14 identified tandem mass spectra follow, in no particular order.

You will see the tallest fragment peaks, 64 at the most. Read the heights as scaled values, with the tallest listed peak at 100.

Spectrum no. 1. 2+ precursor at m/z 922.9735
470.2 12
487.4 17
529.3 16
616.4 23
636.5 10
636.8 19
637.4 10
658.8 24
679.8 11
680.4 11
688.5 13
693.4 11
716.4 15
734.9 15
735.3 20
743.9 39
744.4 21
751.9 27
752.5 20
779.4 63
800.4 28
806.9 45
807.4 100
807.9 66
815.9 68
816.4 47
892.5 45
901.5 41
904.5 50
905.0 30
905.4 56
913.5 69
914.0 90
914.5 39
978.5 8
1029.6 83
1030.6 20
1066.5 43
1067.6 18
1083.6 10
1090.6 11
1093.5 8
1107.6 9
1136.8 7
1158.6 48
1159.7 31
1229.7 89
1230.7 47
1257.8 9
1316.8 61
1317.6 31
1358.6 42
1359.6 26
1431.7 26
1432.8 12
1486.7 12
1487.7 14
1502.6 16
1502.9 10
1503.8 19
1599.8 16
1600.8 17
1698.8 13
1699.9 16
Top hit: TIQADSAEHLYEQLVK (prob. 99%)
Monoisotopic mass: 1843.9316 Da
Precursor error: +0.5 ppm
Intensity explained: 61%
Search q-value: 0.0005
Measured neutral mass: 1843.932 Da
Peak assignments:
470.2 12 y(4)-NH3
487.4 17 y(4)
529.3 16 b(5)
616.4 23 y(5) or b(6)
636.5 10 none
636.8 19 none
637.4 10 none
658.8 24 y(11)^2
679.8 11 b(12)^2
680.4 11 none
688.5 13 none
693.4 11 none
716.4 15 y(12)^2
734.9 15 none
735.3 20 none
743.9 39 b(13)^2
744.4 21 none
751.9 27 y(13)^2
752.5 20 none
779.4 63 y(6)
800.4 28 b(14)^2
806.9 45 none
807.4 100 none
807.9 66 none
815.9 68 y(14)^2
816.4 47 b(8)
892.5 45 y(7)
901.5 41 none
904.5 50 none
905.0 30 none
905.4 56 none
913.5 69 none
914.0 90 precursor-H2O^2
914.5 39 none
978.5 8 none
1029.6 83 y(8)
1030.6 20 y(8)+i
1066.5 43 b(10)
1067.6 18 b(10)+i
1083.6 10 none
1090.6 11 none
1093.5 8 none
1107.6 9 none
1136.8 7 none
1158.6 48 y(9)
1159.7 31 y(9)+i
1229.7 89 y(10)
1230.7 47 y(10)+i
1257.8 9 none
1316.8 61 y(11)
1317.6 31 y(11)+i
1358.6 42 b(12)
1359.6 26 b(12)+i
1431.7 26 y(12)
1432.8 12 y(12)+i
1486.7 12 b(13)
1487.7 14 none
1502.6 16 y(13)
1502.9 10 none
1503.8 19 none
1599.8 16 b(14)
1600.8 17 b(14)+i
1698.8 13 b(15)
1699.9 16 b(15)+i

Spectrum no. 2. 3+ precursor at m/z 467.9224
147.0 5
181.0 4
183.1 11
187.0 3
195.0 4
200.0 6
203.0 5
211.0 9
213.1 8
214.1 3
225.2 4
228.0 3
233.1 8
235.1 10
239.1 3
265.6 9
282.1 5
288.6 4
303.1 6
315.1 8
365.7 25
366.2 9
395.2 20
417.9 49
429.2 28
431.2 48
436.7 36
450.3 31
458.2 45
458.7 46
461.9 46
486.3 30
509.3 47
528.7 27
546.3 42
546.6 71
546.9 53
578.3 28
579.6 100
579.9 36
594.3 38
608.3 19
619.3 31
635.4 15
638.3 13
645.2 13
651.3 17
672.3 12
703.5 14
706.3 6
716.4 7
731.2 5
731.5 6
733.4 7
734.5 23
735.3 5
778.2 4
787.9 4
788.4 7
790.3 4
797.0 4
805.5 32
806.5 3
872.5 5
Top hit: SDKIPMTVVGAQR (prob. 90%)
Monoisotopic mass: 1400.7446 Da
Precursor error: +0.6 ppm
Intensity explained: 18%
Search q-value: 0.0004
Measured neutral mass: 1400.745 Da
Peak assignments:
147.0 5 none
181.0 4 none
183.1 11 none
187.0 3 none
195.0 4 none
200.0 6 none
203.0 5 b(2)
211.0 9 none
213.1 8 none
214.1 3 none
225.2 4 none
228.0 3 none
233.1 8 none
235.1 10 none
239.1 3 none
265.6 9 y(5)^2
282.1 5 none
288.6 4 none
303.1 6 none
315.1 8 y(6)^2
365.7 25 y(7)^2
366.2 9 none
395.2 20 none
417.9 49 none
429.2 28 none
431.2 48 y(4)
436.7 36 b(8)^2
450.3 31 none
458.2 45 none
458.7 46 none
461.9 46 precursor-H2O^3
486.3 30 b(9)^2
509.3 47 none
528.7 27 none
546.3 42 none
546.6 71 none
546.9 53 none
578.3 28 none
579.6 100 none
579.9 36 none
594.3 38 none
608.3 19 none
619.3 31 none
635.4 15 none
638.3 13 none
645.2 13 none
651.3 17 none
672.3 12 b(6)
703.5 14 none
706.3 6 none
716.4 7 none
731.2 5 none
731.5 6 none
733.4 7 none
734.5 23 none
735.3 5 none
778.2 4 none
787.9 4 none
788.4 7 none
790.3 4 none
797.0 4 none
805.5 32 none
806.5 3 none
872.5 5 b(8)

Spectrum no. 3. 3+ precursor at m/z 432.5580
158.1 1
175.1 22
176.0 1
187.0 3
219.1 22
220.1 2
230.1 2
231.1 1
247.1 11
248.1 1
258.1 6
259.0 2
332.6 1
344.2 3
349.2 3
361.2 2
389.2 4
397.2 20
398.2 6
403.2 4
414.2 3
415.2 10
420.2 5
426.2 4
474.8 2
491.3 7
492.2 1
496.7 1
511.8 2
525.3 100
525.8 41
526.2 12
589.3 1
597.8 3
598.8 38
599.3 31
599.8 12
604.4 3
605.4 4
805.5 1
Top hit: TGAIDYTLQSAR (prob. 90%)
Monoisotopic mass: 1294.6517 Da
Precursor error: +0.3 ppm
Intensity explained: 16%
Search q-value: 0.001
Measured neutral mass: 1294.652 Da
Peak assignments:
158.1 1 none
175.1 22 y(1)
176.0 1 none
187.0 3 none
219.1 22 none
220.1 2 none
230.1 2 none
231.1 1 none
247.1 11 none
248.1 1 none
258.1 6 none
259.0 2 none
332.6 1 none
344.2 3 none
349.2 3 none
361.2 2 none
389.2 4 none
397.2 20 none
398.2 6 none
403.2 4 none
414.2 3 none
415.2 10 none
420.2 5 none
426.2 4 none
474.8 2 none
491.3 7 none
492.2 1 none
496.7 1 none
511.8 2 none
525.3 100 none
525.8 41 b(10)^2
526.2 12 none
589.3 1 none
597.8 3 y(11)^2
598.8 38 none
599.3 31 none
599.8 12 none
604.4 3 none
605.4 4 none
805.5 1 none

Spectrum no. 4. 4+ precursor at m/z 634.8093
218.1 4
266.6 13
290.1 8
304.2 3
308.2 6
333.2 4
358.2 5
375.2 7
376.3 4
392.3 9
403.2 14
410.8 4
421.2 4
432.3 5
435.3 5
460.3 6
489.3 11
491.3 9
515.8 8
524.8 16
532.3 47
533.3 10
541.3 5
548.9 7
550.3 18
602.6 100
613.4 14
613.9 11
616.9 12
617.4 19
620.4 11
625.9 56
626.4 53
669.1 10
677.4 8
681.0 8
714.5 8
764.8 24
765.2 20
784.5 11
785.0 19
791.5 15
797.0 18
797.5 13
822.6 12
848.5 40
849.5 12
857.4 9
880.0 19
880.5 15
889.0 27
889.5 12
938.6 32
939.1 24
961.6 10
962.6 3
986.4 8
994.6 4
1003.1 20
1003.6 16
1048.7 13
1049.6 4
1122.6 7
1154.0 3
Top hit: MITDRFLDDERSLPSVEPMER (prob. 90%)
Monoisotopic mass: 2535.2098 Da
Precursor error: -0.7 ppm
Intensity explained: 27%
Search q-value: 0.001
Measured neutral mass: 2535.208 Da
Peak assignments:
218.1 4 none
266.6 13 none
290.1 8 none
304.2 3 y(2)
308.2 6 none
333.2 4 none
358.2 5 none
375.2 7 none
376.3 4 none
392.3 9 none
403.2 14 none
410.8 4 none
421.2 4 none
432.3 5 none
435.3 5 y(3)
460.3 6 none
489.3 11 none
491.3 9 none
515.8 8 y(13)^3
524.8 16 none
532.3 47 y(4)
533.3 10 y(4)+i
541.3 5 none
548.9 7 none
550.3 18 none
602.6 100 none
613.4 14 none
613.9 11 none
616.9 12 none
617.4 19 b(5)
620.4 11 none
625.9 56 none
626.4 53 b(16)^3
669.1 10 none
677.4 8 none
681.0 8 none
714.5 8 none
764.8 24 none
765.2 20 none
784.5 11 none
785.0 19 none
791.5 15 none
797.0 18 b(13)^2
797.5 13 none
822.6 12 none
848.5 40 none
849.5 12 none
857.4 9 none
880.0 19 b(15)-H2O^2
880.5 15 none
889.0 27 b(15)^2
889.5 12 none
938.6 32 b(16)^2
939.1 24 none
961.6 10 none
962.6 3 none
986.4 8 none
994.6 4 none
1003.1 20 b(17)^2
1003.6 16 none
1048.7 13 none
1049.6 4 none
1122.6 7 none
1154.0 3 none

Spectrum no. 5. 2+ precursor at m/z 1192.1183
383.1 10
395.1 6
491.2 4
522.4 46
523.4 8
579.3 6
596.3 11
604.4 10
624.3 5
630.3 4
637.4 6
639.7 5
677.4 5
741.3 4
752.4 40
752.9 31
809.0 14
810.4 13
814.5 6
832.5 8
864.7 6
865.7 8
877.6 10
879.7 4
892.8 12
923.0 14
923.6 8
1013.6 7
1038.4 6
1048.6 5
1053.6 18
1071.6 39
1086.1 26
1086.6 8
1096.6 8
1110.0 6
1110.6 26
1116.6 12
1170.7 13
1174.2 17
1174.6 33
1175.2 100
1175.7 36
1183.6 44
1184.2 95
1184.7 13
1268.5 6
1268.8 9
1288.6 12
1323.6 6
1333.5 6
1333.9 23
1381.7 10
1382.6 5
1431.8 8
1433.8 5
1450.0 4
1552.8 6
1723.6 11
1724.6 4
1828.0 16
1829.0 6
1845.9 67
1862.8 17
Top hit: QNPAQGPLEDRENALLDYVLK (prob. 90%)
Monoisotopic mass: 2382.2179 Da
Precursor error: +1.7 ppm
Intensity explained: 13%
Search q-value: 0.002
Measured neutral mass: 2382.222 Da
Peak assignments:
383.1 10 a(4)
395.1 6 none
491.2 4 none
522.4 46 y(4)
523.4 8 y(4)+i
579.3 6 b(6)-NH3
596.3 11 b(6)
604.4 10 none
624.3 5 none
630.3 4 none
637.4 6 y(5)
639.7 5 none
677.4 5 none
741.3 4 none
752.4 40 none
752.9 31 none
809.0 14 none
810.4 13 none
814.5 6 none
832.5 8 none
864.7 6 none
865.7 8 none
877.6 10 none
879.7 4 none
892.8 12 none
923.0 14 none
923.6 8 none
1013.6 7 none
1038.4 6 none
1048.6 5 y(9)
1053.6 18 none
1071.6 39 none
1086.1 26 none
1086.6 8 none
1096.6 8 none
1110.0 6 none
1110.6 26 none
1116.6 12 none
1170.7 13 none
1174.2 17 none
1174.6 33 none
1175.2 100 none
1175.7 36 none
1183.6 44 none
1184.2 95 none
1184.7 13 none
1268.5 6 none
1268.8 9 none
1288.6 12 none
1323.6 6 none
1333.5 6 none
1333.9 23 y(11)
1381.7 10 none
1382.6 5 none
1431.8 8 none
1433.8 5 none
1450.0 4 none
1552.8 6 none
1723.6 11 none
1724.6 4 none
1828.0 16 y(16)-NH3
1829.0 6 y(16)-NH3+i
1845.9 67 none
1862.8 17 none

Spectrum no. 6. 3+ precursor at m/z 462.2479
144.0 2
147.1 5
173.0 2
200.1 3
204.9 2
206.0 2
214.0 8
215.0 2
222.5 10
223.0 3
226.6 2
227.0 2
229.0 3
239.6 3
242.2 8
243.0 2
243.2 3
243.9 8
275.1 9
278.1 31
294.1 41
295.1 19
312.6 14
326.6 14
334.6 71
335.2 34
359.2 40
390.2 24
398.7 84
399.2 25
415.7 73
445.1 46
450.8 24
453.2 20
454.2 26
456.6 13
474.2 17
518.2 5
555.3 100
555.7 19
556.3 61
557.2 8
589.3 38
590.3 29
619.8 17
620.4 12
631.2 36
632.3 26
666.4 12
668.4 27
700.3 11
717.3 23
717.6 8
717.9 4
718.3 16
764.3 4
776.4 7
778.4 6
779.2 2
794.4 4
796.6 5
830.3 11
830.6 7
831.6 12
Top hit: RAQAQLQDAQQK (prob. 99%)
Monoisotopic mass: 1383.7219 Da
Precursor error: -0.0 ppm
Intensity explained: 50%
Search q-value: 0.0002
Measured neutral mass: 1383.722 Da
Peak assignments:
144.0 2 none
147.1 5 y(1)
173.0 2 none
200.1 3 a(2)
204.9 2 none
206.0 2 none
214.0 8 none
215.0 2 none
222.5 10 none
223.0 3 none
226.6 2 none
227.0 2 none
229.0 3 none
239.6 3 none
242.2 8 none
243.0 2 none
243.2 3 none
243.9 8 none
275.1 9 y(2)
278.1 31 b(5)^2
294.1 41 none
295.1 19 none
312.6 14 none
326.6 14 none
334.6 71 b(6)^2
335.2 34 none
359.2 40 y(6)^2
390.2 24 b(7)-NH3^2 or b(7)-H2O^2
398.7 84 b(7)^2
399.2 25 none
415.7 73 y(7)^2
445.1 46 none
450.8 24 none
453.2 20 none
454.2 26 none
456.6 13 none
474.2 17 y(4)
518.2 5 none
555.3 100 b(5)
555.7 19 b(10)^2
556.3 61 none
557.2 8 none
589.3 38 y(5)
590.3 29 none
619.8 17 b(11)^2
620.4 12 none
631.2 36 none
632.3 26 none
666.4 12 none
668.4 27 b(6)
700.3 11 none
717.3 23 y(6)
717.6 8 none
717.9 4 none
718.3 16 none
764.3 4 none
776.4 7 none
778.4 6 b(7)-H2O
779.2 2 b(7)-H2O+i
794.4 4 none
796.6 5 b(7)
830.3 11 y(7)
830.6 7 none
831.6 12 none

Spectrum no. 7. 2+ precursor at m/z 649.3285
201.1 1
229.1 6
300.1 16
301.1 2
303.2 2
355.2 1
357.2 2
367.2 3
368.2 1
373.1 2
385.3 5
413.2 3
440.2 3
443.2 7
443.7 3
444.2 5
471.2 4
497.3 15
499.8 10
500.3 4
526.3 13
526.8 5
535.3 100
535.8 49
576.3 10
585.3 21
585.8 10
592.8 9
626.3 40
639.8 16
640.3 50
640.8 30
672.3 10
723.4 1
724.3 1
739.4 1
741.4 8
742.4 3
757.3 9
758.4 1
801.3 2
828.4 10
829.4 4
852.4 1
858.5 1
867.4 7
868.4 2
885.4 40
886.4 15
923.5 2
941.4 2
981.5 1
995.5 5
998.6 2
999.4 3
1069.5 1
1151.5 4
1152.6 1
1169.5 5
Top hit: LDALGSDEGHRK (prob. 99%)
Monoisotopic mass: 1296.6422 Da
Precursor error: +0.2 ppm
Intensity explained: 68%
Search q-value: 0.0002
Measured neutral mass: 1296.642 Da
Peak assignments:
201.1 1 a(2)
229.1 6 b(2)
300.1 16 b(3)
301.1 2 none
303.2 2 y(2)
355.2 1 none
357.2 2 none
367.2 3 none
368.2 1 none
373.1 2 none
385.3 5 a(4)
413.2 3 b(4)
440.2 3 y(3)
443.2 7 y(8)^2
443.7 3 none
444.2 5 none
471.2 4 none
497.3 15 y(4)
499.8 10 y(9)^2
500.3 4 none
526.3 13 y(10)-H2O^2
526.8 5 none
535.3 100 y(10)^2
535.8 49 none
576.3 10 b(11)^2
585.3 21 none
585.8 10 none
592.8 9 y(11)^2
626.3 40 y(5)
639.8 16 none
640.3 50 precursor-H2O^2
640.8 30 none
672.3 10 b(7)
723.4 1 y(6)-H2O
724.3 1 none
739.4 1 none
741.4 8 y(6)
742.4 3 y(6)+i
757.3 9 none
758.4 1 none
801.3 2 b(8)
828.4 10 y(7)
829.4 4 y(7)+i
852.4 1 none
858.5 1 none
867.4 7 y(8)-H2O
868.4 2 none
885.4 40 y(8)
886.4 15 y(8)+i
923.5 2 none
941.4 2 none
981.5 1 none
995.5 5 b(10)
998.6 2 y(9)
999.4 3 none
1069.5 1 none
1151.5 4 b(11)
1152.6 1 b(11)+i
1169.5 5 none

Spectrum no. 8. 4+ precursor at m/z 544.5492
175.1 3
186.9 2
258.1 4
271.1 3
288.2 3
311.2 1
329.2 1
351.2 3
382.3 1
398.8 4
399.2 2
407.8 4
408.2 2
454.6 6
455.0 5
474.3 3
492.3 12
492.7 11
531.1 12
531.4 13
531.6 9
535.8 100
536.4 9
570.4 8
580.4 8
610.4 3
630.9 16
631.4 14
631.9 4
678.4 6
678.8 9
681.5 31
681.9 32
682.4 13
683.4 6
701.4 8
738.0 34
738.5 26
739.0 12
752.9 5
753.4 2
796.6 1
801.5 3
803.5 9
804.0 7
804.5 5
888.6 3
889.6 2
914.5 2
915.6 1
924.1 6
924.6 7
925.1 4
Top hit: AASVAGLMITTEAMITELPKK (prob. 90%)
Monoisotopic mass: 2174.1691 Da
Precursor error: -0.6 ppm
Intensity explained: 49%
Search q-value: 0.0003
Measured neutral mass: 2174.168 Da
Peak assignments:
175.1 3 none
186.9 2 none
258.1 4 none
271.1 3 none
288.2 3 none
311.2 1 none
329.2 1 b(4)
351.2 3 none
382.3 1 none
398.8 4 none
399.2 2 none
407.8 4 none
408.2 2 none
454.6 6 none
455.0 5 none
474.3 3 none
492.3 12 y(13)^3
492.7 11 none
531.1 12 none
531.4 13 none
531.6 9 none
535.8 100 y(14)^3
536.4 9 none
570.4 8 b(7)
580.4 8 y(10)^2
610.4 3 none
630.9 16 y(11)^2
631.4 14 none
631.9 4 none
678.4 6 none
678.8 9 y(19)^3
681.5 31 y(12)^2
681.9 32 none
682.4 13 none
683.4 6 none
701.4 8 b(8)
738.0 34 y(13)^2
738.5 26 none
739.0 12 none
752.9 5 none
753.4 2 none
796.6 1 none
801.5 3 none
803.5 9 y(14)^2
804.0 7 none
804.5 5 none
888.6 3 y(16)^2
889.6 2 none
914.5 2 none
915.6 1 none
924.1 6 y(17)^2
924.6 7 none
925.1 4 none

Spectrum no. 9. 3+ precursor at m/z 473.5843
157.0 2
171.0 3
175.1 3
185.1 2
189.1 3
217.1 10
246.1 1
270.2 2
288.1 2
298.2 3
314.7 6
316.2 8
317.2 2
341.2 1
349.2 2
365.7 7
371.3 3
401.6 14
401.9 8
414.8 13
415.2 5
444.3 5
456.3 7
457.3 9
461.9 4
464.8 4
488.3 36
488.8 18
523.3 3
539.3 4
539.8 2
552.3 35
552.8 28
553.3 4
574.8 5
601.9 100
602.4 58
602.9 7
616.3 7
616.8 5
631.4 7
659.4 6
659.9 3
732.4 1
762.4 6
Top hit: TDVQFSIPARER (prob. 99%)
Monoisotopic mass: 1417.7314 Da
Precursor error: -0.2 ppm
Intensity explained: 52%
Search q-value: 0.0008
Measured neutral mass: 1417.731 Da
Peak assignments:
157.0 2 none
171.0 3 none
175.1 3 y(1)
185.1 2 none
189.1 3 a(2)
217.1 10 b(2)
246.1 1 none
270.2 2 none
288.1 2 none
298.2 3 b(3)-H2O
314.7 6 none
316.2 8 b(3)
317.2 2 none
341.2 1 none
349.2 2 none
365.7 7 none
371.3 3 y(6)^2
401.6 14 y(10)^3
401.9 8 none
414.8 13 y(7)^2
415.2 5 none
444.3 5 b(4)
456.3 7 none
457.3 9 none
461.9 4 none
464.8 4 none
488.3 36 y(8)^2
488.8 18 none
523.3 3 none
539.3 4 none
539.8 2 none
552.3 35 y(9)^2
552.8 28 none
553.3 4 none
574.8 5 none
601.9 100 y(10)^2
602.4 58 none
602.9 7 none
616.3 7 none
616.8 5 none
631.4 7 none
659.4 6 y(11)^2
659.9 3 none
732.4 1 none
762.4 6 none

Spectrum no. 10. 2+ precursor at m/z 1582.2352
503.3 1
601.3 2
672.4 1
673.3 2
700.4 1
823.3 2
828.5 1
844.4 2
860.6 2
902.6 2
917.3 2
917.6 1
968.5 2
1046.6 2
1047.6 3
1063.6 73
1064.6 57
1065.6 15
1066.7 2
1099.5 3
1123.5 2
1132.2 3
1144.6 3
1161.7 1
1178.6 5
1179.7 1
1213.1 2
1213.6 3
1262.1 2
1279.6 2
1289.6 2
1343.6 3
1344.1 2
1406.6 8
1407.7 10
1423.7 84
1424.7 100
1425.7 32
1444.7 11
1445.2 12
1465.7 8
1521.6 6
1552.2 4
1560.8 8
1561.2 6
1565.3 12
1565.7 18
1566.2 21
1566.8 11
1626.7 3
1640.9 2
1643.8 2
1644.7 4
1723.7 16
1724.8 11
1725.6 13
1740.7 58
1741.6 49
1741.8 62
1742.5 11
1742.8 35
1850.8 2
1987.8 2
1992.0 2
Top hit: FESNFNTQATNRNTDGSTDYGILQINSR (prob. 90%)
Monoisotopic mass: 3162.4602 Da
Precursor error: -1.4 ppm
Intensity explained: 45%
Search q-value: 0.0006
Measured neutral mass: 3162.456 Da
Peak assignments:
503.3 1 none
601.3 2 none
672.4 1 none
673.3 2 none
700.4 1 none
823.3 2 b(7)-NH3
828.5 1 none
844.4 2 none
860.6 2 none
902.6 2 none
917.3 2 none
917.6 1 none
968.5 2 none
1046.6 2 none
1047.6 3 none
1063.6 73 y(9)
1064.6 57 y(9)+i
1065.6 15 none
1066.7 2 none
1099.5 3 none
1123.5 2 b(10)-NH3
1132.2 3 none
1144.6 3 none
1161.7 1 none
1178.6 5 y(10)
1179.7 1 y(10)+i
1213.1 2 none
1213.6 3 none
1262.1 2 none
1279.6 2 y(11)
1289.6 2 none
1343.6 3 y(24)^2
1344.1 2 none
1406.6 8 y(13)-NH3
1407.7 10 none
1423.7 84 y(13)
1424.7 100 none
1425.7 32 none
1444.7 11 none
1445.2 12 none
1465.7 8 none
1521.6 6 y(14)-NH3
1552.2 4 none
1560.8 8 none
1561.2 6 none
1565.3 12 none
1565.7 18 none
1566.2 21 none
1566.8 11 none
1626.7 3 none
1640.9 2 none
1643.8 2 none
1644.7 4 none
1723.7 16 b(15)-NH3
1724.8 11 b(15)-NH3+i
1725.6 13 none
1740.7 58 b(15)
1741.6 49 b(15)+i
1741.8 62 none
1742.5 11 none
1742.8 35 none
1850.8 2 none
1987.8 2 none
1992.0 2 none

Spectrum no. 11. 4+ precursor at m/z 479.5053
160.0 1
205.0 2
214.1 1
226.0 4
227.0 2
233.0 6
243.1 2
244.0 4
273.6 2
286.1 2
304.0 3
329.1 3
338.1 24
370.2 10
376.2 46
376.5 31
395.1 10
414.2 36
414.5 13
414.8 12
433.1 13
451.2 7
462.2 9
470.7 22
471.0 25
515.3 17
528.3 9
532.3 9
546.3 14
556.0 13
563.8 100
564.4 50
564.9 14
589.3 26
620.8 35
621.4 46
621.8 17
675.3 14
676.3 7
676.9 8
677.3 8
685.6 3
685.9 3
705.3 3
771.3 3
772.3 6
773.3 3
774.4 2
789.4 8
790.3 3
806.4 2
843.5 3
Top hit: MTAELENPYILLHDKK (prob. 99%)
Monoisotopic mass: 1913.9921 Da
Precursor error: +0.0 ppm
Intensity explained: 50%
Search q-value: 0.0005
Measured neutral mass: 1913.992 Da
Peak assignments:
160.0 1 none
205.0 2 none
214.1 1 none
226.0 4 none
227.0 2 none
233.0 6 b(2)
243.1 2 none
244.0 4 none
273.6 2 none
286.1 2 none
304.0 3 b(3)
329.1 3 none
338.1 24 b(6)^2 or y(8)-H2O^3
370.2 10 none
376.2 46 y(9)^3
376.5 31 none
395.1 10 none
414.2 36 y(10)^3
414.5 13 none
414.8 12 none
433.1 13 b(4)
451.2 7 none
462.2 9 none
470.7 22 none
471.0 25 none
515.3 17 y(8)^2
528.3 9 b(5)-H2O
532.3 9 none
546.3 14 b(5)
556.0 13 none
563.8 100 y(9)^2
564.4 50 none
564.9 14 none
589.3 26 none
620.8 35 none
621.4 46 y(10)^2
621.8 17 none
675.3 14 b(6)
676.3 7 b(6)+i
676.9 8 none
677.3 8 none
685.6 3 y(11)^2
685.9 3 none
705.3 3 none
771.3 3 b(7)-H2O
772.3 6 b(7)-NH3
773.3 3 b(7)-NH3+i
774.4 2 none
789.4 8 b(7)
790.3 3 b(7)+i
806.4 2 y(13)^2
843.5 3 none

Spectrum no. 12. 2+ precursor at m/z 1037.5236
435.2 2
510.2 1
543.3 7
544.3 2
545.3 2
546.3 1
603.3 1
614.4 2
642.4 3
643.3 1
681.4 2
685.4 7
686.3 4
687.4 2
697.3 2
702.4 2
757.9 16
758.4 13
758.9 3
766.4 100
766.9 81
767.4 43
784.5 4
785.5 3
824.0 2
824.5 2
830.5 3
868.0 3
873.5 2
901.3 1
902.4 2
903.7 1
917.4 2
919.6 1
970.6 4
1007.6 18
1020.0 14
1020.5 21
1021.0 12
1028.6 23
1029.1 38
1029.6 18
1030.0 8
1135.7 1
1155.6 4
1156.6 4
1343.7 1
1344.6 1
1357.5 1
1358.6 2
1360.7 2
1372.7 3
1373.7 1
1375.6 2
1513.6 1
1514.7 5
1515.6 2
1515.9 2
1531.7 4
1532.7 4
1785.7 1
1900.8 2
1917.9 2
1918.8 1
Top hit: KIVSDGNGMNAWVAWRNR (prob. 90%)
Monoisotopic mass: 2073.0327 Da
Precursor error: -0.0 ppm
Intensity explained: 33%
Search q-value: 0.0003
Measured neutral mass: 2073.033 Da
Peak assignments:
435.2 2 none
510.2 1 none
543.3 7 b(5)
544.3 2 b(5)+i
545.3 2 none
546.3 1 none
603.3 1 none
614.4 2 none
642.4 3 none
643.3 1 none
681.4 2 none
685.4 7 y(5)-NH3
686.3 4 none
687.4 2 none
697.3 2 none
702.4 2 y(5)
757.9 16 none
758.4 13 none
758.9 3 none
766.4 100 y(13)^2
766.9 81 none
767.4 43 none
784.5 4 y(6)-NH3
785.5 3 none
824.0 2 y(14)^2
824.5 2 none
830.5 3 none
868.0 3 none
873.5 2 none
901.3 1 none
902.4 2 b(9)
903.7 1 none
917.4 2 none
919.6 1 none
970.6 4 y(7)-NH3
1007.6 18 none
1020.0 14 none
1020.5 21 none
1021.0 12 none
1028.6 23 precursor-H2O^2
1029.1 38 none
1029.6 18 none
1030.0 8 none
1135.7 1 none
1155.6 4 y(9)-NH3
1156.6 4 none
1343.7 1 none
1344.6 1 none
1357.5 1 none
1358.6 2 none
1360.7 2 none
1372.7 3 b(13)
1373.7 1 b(13)+i
1375.6 2 none
1513.6 1 none
1514.7 5 y(13)-NH3
1515.6 2 y(13)-NH3+i
1515.9 2 none
1531.7 4 y(13)
1532.7 4 y(13)+i
1785.7 1 none
1900.8 2 none
1917.9 2 none
1918.8 1 none

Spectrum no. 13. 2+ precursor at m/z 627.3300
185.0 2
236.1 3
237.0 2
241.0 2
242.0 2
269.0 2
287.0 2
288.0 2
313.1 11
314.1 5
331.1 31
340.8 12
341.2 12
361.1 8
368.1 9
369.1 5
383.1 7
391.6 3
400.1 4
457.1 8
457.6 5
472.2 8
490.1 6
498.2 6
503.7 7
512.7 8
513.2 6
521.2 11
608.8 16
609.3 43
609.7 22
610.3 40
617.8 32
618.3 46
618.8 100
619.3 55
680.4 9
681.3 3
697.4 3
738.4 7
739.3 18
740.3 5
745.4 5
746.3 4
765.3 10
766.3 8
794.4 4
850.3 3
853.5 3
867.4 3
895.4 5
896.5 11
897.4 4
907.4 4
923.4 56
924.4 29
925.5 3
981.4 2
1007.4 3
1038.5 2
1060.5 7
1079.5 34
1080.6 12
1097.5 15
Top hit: VLQMHANERR (prob. 99%)
Monoisotopic mass: 1252.6459 Da
Precursor error: -0.3 ppm
Intensity explained: 43%
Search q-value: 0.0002
Measured neutral mass: 1252.645 Da
Peak assignments:
185.0 2 none
236.1 3 none
237.0 2 none
241.0 2 none
242.0 2 none
269.0 2 none
287.0 2 none
288.0 2 none
313.1 11 a(3) or y(2)-H2O
314.1 5 none
331.1 31 y(2)
340.8 12 b(6)^2
341.2 12 b(3)
361.1 8 none
368.1 9 none
369.1 5 none
383.1 7 none
391.6 3 none
400.1 4 none
457.1 8 none
457.6 5 none
472.2 8 b(4)
490.1 6 none
498.2 6 none
503.7 7 none
512.7 8 none
513.2 6 none
521.2 11 y(8)^2
608.8 16 none
609.3 43 b(5)
609.7 22 none
610.3 40 none
617.8 32 none
618.3 46 precursor-H2O^2
618.8 100 none
619.3 55 none
680.4 9 b(6)
681.3 3 b(6)+i
697.4 3 none
738.4 7 none
739.3 18 none
740.3 5 none
745.4 5 none
746.3 4 none
765.3 10 y(6)-NH3
766.3 8 none
794.4 4 b(7)
850.3 3 none
853.5 3 none
867.4 3 none
895.4 5 none
896.5 11 y(7)-NH3
897.4 4 y(7)-NH3+i
907.4 4 none
923.4 56 b(8)
924.4 29 b(8)+i
925.5 3 none
981.4 2 none
1007.4 3 none
1038.5 2 none
1060.5 7 none
1079.5 34 b(9)
1080.6 12 b(9)+i
1097.5 15 none

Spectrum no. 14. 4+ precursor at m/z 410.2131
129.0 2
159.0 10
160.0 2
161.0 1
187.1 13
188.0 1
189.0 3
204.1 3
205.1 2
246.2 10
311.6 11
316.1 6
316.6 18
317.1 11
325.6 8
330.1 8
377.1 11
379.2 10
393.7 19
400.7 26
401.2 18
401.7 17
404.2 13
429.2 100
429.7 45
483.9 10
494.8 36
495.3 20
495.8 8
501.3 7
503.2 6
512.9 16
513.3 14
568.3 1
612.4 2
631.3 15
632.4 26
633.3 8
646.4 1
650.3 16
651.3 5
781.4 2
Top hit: TSKGEFMASAPREVK (prob. 99%)
Monoisotopic mass: 1636.8243 Da
Precursor error: -0.6 ppm
Intensity explained: 48%
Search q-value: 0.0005
Measured neutral mass: 1636.823 Da
Peak assignments:
129.0 2 y(1)-H2O
159.0 10 b(3)^2
160.0 2 none
161.0 1 none
187.1 13 none
188.0 1 none
189.0 3 b(2)
204.1 3 none
205.1 2 none
246.2 10 y(2)
311.6 11 none
316.1 6 none
316.6 18 none
317.1 11 b(3)
325.6 8 b(6)^2
330.1 8 none
377.1 11 none
379.2 10 none
393.7 19 y(7)^2
400.7 26 none
401.2 18 none
401.7 17 none
404.2 13 none
429.2 100 y(8)^2
429.7 45 none
483.9 10 none
494.8 36 y(9)^2
495.3 20 none
495.8 8 none
501.3 7 none
503.2 6 b(5)
512.9 16 none
513.3 14 y(4)-H2O or y(14)^3
568.3 1 none
612.4 2 none
631.3 15 none
632.4 26 b(12)^2 or b(6)-H2O
633.3 8 none
646.4 1 none
650.3 16 b(6)
651.3 5 b(6)+i
781.4 2 b(7)

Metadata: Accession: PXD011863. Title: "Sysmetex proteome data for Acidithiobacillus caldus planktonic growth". The biological material was derived from Acidithiobacillus caldus. Digestion was done with trypsin. Data were collected on LTQ Orbitrap Elite. Fragments were measured at unit resolution, so match them within 0.5 m/z.